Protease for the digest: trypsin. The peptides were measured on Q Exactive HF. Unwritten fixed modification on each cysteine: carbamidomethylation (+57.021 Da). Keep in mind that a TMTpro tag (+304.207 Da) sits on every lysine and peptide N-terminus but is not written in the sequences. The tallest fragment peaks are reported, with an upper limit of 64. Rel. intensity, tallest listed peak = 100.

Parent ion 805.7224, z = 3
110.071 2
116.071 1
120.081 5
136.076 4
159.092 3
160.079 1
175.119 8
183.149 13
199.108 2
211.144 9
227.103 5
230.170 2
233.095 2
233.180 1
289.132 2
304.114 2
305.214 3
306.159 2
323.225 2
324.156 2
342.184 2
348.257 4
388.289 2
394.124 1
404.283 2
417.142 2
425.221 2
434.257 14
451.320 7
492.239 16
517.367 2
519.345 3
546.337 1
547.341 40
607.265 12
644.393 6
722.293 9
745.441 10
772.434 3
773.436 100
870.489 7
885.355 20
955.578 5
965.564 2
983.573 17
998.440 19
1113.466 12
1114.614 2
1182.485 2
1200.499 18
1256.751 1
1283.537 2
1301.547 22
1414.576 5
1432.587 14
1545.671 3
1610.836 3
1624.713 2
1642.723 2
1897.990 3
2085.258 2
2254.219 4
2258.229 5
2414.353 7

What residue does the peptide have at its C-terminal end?
That is arginine (R).

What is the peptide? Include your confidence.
{"ELPEPLMTSDLYDDWMR": 0.99}

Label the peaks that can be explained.
m/z 773.44: b4
m/z 547.34: b2
m/z 1301.55: y10
m/z 885.36: y6
m/z 998.44: y7
m/z 1200.50: y9
m/z 983.57: b6
m/z 492.24: y3
m/z 1432.59: y11
m/z 434.26: b1
m/z 183.15: LP-28 internal
m/z 1113.47: y8
m/z 607.27: y4
m/z 745.44: a4
m/z 211.14: LP internal
m/z 722.29: y5
m/z 175.12: y1
m/z 870.49: b5
m/z 644.39: b3
m/z 227.10: PE internal
m/z 955.58: a6
m/z 1414.58: y11-18
m/z 136.08: immonium Y
m/z 159.09: immonium W
m/z 519.35: a2
m/z 305.21: whole tag
m/z 1545.67: y12
m/z 306.16: y2
m/z 1642.72: y13
m/z 1114.61: b7
m/z 324.16: PEP internal
m/z 965.56: b6-18
m/z 233.10: MT internal
m/z 1283.54: y10-18
m/z 304.11: TSD internal
m/z 342.18: PLM internal
m/z 289.13: y2-17
m/z 417.14: DDW internal
m/z 1182.49: y9-18
m/z 1624.71: y13-18
m/z 199.11: PE-28 internal
m/z 394.12: YDD internal

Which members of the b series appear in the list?
b1, b2, b3, b4, b5, b6 and b7.

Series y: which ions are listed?
y1, y2, y3, y4, y5, y6, y7, y8, y9, y10, y11, y12 and y13.